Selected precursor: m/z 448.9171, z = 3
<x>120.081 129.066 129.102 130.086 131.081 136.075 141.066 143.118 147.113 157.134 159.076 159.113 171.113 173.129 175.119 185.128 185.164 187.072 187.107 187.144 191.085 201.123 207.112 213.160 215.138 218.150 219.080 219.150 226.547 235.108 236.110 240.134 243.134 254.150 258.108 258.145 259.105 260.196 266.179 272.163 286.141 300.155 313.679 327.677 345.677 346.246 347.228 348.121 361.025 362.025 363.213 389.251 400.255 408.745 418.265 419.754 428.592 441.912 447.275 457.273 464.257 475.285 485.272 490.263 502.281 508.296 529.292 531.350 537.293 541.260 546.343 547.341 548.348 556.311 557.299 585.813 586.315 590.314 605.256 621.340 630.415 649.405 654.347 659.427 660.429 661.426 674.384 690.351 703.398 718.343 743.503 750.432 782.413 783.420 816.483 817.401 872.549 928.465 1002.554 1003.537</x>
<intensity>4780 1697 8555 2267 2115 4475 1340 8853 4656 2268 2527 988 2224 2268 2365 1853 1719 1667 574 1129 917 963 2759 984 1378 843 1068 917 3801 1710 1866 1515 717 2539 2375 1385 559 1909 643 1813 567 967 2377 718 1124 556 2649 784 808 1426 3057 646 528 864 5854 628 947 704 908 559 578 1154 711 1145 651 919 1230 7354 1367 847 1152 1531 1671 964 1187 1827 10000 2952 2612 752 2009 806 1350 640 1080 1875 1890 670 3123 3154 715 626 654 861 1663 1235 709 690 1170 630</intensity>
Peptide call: GTIAGELLDEKAK (confidence 99%)
Formula: C58H101N15O21; Monoisotopic mass: 1343.7296 Da; Precursor mass error: -0.1 ppm; Matched intensity: 23%; Cleavages seen: 10 of 12; From protein: CRISPR system single-strand-specific deoxyribonuclease Cas10/Csm1 (subtype III-A) (Ferpe_1554, H9UDM8); Position in protein: 681-693; Species: Fervidobacterium pennivorans; Cleavage: one end was not made by the enzyme; Order not fixed by the main ion series: G1-T2, G5-E6
Ion assignments: 129.102 (y1-H2O) | 130.086 (y1-NH3) | 131.081 (a2) | 141.066 (b2-H2O) | 147.113 (y1) | 159.076 (b2) | 201.123 (y2-NH3) | 218.150 (y2) | 254.150 (b3-H2O) | 272.163 (b3) | 346.246 (y3) | 408.745 (y7++) | 457.273 (y4-H2O) | 464.257 (y8-H2O++) | 475.285 (y4) | 537.293 (y10++) | 590.314 (y5) | 703.398 (y6) | 816.483 (y7) | 1002.554 (y9)

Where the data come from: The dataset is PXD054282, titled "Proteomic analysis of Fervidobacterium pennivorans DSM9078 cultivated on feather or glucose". Sample source (organism): Fervidobacterium pennivorans DSM 9078. Sample conditions: strain: DSM 9078; genome: CP003260. The protease used was trypsin. The data come from Orbitrap Exploris 480.